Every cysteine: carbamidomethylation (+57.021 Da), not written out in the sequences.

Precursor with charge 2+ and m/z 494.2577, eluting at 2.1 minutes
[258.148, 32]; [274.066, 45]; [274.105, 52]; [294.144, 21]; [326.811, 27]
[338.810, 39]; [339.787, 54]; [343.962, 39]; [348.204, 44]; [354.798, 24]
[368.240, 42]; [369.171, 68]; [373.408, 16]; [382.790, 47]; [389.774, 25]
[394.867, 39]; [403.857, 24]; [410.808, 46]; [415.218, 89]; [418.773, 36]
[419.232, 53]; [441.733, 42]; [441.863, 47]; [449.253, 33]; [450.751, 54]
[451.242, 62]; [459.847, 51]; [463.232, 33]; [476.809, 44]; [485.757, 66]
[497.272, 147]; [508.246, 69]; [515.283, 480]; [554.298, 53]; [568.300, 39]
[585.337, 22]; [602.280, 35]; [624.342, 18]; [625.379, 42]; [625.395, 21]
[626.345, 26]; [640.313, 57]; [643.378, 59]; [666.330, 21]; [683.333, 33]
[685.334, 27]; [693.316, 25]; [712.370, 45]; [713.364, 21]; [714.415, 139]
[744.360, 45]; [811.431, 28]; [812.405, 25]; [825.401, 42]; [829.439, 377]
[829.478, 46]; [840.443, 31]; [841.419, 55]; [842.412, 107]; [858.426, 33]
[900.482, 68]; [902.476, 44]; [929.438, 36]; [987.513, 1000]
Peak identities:
precursor	987.513
y5	515.283
y8	829.439
y5-H2O	497.272
y7	714.415
y8++	415.218
y9	900.482
y6	643.378
b9	841.419
y9++	450.751
b3	274.105
b8	712.370
y9-H2O++	441.733
y6-H2O	625.379
y5++	258.148
y8-H2O	811.431
y6-NH3	626.345
y8-NH3	812.405
Assignment: SADAKPAAEK, very high
Theoretical neutral mass: 986.5033 Da
Mass error: -2.5 ppm
Explained intensity: 60%
Bond coverage: 7 of 9
Peptide ends: one end was not made by the enzyme
Order not shown by the fragments: P6-A8

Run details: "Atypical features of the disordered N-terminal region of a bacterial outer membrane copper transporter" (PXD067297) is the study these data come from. Organism(s): Caulobacter vibrioides NA1000. Sample conditions: strain: NA1000; medium: PYE. Peptides were produced with trypsin as the protease. The instrument used was timsTOF Pro.